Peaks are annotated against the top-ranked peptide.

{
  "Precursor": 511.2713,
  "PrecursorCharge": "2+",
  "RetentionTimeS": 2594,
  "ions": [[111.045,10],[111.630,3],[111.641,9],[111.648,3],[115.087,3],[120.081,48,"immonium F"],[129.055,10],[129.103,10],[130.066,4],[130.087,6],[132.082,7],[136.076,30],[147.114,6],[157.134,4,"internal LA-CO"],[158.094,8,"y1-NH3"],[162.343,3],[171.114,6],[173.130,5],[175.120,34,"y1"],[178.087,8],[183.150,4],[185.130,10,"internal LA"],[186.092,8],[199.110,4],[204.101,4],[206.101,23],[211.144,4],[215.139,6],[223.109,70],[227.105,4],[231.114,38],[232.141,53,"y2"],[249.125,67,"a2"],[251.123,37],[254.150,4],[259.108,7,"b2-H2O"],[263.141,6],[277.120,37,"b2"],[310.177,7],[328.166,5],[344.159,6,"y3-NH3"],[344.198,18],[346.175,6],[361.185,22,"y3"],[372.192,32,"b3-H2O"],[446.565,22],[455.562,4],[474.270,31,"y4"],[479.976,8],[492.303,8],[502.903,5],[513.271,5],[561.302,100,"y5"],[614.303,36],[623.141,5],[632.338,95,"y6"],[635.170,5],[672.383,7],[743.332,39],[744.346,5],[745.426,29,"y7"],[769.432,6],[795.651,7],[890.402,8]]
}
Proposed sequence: EFLASLEGR
Reliability: 0.99
Theoretical neutral mass: 1020.5240 Da
Explained intensity: 52%
Bond coverage: 7 of 8
Protein's organism: Homo sapiens
Order taken from the database: E1-F2

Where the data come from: Taxon: Homo sapiens. Peptides were generated by digestion with trypsin. Fragmentation = HCD.